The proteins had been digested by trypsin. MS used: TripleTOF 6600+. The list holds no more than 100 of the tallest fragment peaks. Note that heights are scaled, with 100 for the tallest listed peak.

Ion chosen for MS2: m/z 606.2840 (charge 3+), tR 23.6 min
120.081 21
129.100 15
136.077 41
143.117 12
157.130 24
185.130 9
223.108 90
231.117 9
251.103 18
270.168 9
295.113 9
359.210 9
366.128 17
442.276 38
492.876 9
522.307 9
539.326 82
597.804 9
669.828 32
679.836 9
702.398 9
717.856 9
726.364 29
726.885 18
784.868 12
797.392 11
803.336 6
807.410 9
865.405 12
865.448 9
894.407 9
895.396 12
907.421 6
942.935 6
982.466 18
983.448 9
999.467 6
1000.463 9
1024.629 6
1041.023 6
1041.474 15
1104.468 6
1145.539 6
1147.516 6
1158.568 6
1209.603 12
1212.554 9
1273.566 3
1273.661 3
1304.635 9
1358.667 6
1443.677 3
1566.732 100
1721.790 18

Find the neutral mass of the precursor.
The neutral mass is 1815.830 Da, from (m/z − 1.00728) × 3.

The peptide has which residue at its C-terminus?
That is lysine (K).

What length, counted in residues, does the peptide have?
15 amino acid residues.

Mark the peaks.
120.08  Imm-F
136.08  Imm-Y
223.11  a2
251.10  b2
366.13  b3
669.83  y11^2
717.86  y12-NH3^2
726.36  y12^2
797.39  y6
865.41  y14^2
907.42  y7-H2O
982.47  y8
1209.60  y10
1566.73  y13

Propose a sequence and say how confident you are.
{"SYDIENIGQFDKEMK": "high, 99%"}

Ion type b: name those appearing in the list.
b2 and b3.